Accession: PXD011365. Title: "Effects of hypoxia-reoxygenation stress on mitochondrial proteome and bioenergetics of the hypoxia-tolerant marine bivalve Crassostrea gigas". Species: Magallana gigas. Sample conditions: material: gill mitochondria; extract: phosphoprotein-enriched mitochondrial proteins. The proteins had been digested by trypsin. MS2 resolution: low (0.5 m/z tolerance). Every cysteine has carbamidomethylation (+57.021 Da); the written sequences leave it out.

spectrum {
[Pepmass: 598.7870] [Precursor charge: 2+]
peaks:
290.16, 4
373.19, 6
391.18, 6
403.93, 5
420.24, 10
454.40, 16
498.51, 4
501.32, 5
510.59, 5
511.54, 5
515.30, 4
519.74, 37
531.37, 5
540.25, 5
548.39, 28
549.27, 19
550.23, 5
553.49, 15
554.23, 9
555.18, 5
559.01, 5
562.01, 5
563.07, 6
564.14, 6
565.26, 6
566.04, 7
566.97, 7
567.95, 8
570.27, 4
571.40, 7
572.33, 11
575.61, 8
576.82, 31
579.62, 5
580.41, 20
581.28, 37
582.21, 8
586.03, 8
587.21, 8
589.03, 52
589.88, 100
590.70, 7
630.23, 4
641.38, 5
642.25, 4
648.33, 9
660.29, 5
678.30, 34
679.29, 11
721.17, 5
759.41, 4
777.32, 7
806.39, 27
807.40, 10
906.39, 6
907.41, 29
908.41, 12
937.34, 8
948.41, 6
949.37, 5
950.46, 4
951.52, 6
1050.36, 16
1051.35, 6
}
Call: TGMTKEECLK (99%)
Modified residues: only the fixed ones; Chemical formula: C48H85N13O18S2; Matched intensity: 54%; Bond coverage: 9 of 9; Measured neutral mass: 1195.559 Da; Order not fixed by the main ion series: none
Fragment ions: b3 (290.16) | b4-H2O (373.19) | b4 (391.18) | y3 (420.24) | y7++ (454.40) | b5-H2O (501.32) | y8++ (519.74) | y9++ (548.39) | y4 (549.27) | y4 isotope (550.23) | precursor-H2O++ (589.88) | b6-H2O (630.23) | b6 (648.33) | y5-H2O (660.29) | y5 (678.30) | y5 isotope (679.29) | b7-H2O (759.41) | b7 (777.32) | y6 (806.39) | y6 isotope (807.40) | y7 (907.41) | y7 isotope (908.41) | b8 (937.34) | b9 (1050.36) | b9 isotope (1051.35)